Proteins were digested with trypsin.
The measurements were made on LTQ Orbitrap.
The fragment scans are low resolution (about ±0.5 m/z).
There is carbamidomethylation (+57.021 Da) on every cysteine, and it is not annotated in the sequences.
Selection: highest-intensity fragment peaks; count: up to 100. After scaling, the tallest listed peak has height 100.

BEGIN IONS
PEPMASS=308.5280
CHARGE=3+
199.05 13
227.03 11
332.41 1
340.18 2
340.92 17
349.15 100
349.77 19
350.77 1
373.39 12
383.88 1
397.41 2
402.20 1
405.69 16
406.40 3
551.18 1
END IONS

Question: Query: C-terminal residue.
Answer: Residue: lysine (K).

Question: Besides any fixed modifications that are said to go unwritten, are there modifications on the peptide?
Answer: No modification to report.

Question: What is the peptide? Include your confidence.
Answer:
  LIWNHIK (98%)

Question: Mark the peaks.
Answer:
349.15 → y5^2
405.69 → y6^2
227.03 → b2
340.18 → y5-18^2
340.92 → y5-17^2
199.05 → a2 or y3^2

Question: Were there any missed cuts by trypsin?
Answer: None.